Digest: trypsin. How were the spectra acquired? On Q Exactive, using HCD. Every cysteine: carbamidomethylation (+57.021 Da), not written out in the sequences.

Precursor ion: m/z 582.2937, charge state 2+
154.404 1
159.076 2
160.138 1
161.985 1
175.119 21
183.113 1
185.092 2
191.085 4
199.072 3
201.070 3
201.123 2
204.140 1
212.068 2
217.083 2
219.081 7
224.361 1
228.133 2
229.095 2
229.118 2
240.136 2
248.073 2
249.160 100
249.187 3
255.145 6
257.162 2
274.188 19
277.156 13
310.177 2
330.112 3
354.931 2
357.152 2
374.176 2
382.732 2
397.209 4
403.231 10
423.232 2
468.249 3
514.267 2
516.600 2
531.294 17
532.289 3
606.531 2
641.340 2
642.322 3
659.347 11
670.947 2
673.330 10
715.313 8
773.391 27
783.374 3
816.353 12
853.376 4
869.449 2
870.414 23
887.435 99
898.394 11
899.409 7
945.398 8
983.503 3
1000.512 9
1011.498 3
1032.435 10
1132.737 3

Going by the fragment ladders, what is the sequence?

Precursor: m/z 582.2937; charge: 2+; neutral mass: 1162.573 Da.

Beginning at water plus a proton (19.018), read the y ions from the C-terminus:
y1 175.119: +156.101 = R
y2 274.188: +99.069 = V
y3 403.231: +129.043 = E
y4 531.294: +128.063 = Q
y5 659.347: +128.053 = Q
y6 773.391: +114.044 = N
y7 887.435: +114.044 = N
y8 1000.512: +113.077 = L/I
Between the last y ion and the whole peptide (MH+): 163.07 = Y

This spectrum was matched to YINNQQEVR, which has a computed mass of 1162.573 Da. Telling L from I takes more than these masses.

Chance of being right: 99%
Identified fragments: 249.160: a2, 887.435: y7, 773.391: y6, 870.414: y7-NH3, 175.119: y1, 274.188: y2, 531.294: y4, 277.156: b2, 659.347: y5, 403.231: y3, 1000.512: y8, 642.322: y5-NH3, 514.267: y4-NH3, 641.340: y5-H2O, 228.133: internal-IN, 374.176: b3-NH3, 357.152: internal-NNQ, 229.095: internal-NN, 257.162: y2-NH3, 201.123: internal-EV-CO, 229.118: internal-EV